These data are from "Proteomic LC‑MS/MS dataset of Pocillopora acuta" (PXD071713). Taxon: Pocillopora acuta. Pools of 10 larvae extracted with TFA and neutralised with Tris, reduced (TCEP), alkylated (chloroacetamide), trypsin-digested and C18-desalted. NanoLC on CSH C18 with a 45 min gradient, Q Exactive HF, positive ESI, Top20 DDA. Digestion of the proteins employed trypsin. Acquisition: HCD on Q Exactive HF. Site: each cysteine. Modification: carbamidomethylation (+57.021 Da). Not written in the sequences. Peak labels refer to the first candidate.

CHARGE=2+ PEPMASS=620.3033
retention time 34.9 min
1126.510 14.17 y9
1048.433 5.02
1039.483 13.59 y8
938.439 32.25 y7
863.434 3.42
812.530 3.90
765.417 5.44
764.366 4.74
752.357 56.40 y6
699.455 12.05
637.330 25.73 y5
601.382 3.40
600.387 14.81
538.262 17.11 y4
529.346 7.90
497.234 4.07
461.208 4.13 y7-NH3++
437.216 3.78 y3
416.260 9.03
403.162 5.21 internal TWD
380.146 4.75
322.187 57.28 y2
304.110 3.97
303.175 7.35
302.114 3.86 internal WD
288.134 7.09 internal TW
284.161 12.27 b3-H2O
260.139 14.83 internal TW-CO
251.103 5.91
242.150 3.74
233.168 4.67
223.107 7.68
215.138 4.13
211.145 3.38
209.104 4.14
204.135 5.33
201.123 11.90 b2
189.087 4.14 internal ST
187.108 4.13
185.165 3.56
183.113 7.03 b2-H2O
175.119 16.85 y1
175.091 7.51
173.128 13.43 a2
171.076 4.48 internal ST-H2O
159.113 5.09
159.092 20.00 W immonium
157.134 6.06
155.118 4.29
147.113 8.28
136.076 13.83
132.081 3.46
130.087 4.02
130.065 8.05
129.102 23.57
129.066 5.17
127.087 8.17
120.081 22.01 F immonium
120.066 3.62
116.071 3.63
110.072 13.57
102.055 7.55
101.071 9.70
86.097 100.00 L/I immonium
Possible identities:
1. LSTWDVTDFR: almost certain
Molecular formula: C56H82N14O18; Calculated mass: 1238.5932 Da; Mass error: -0.9 ppm; Cleavages seen: 9 of 9; Measured neutral mass: 1238.592 Da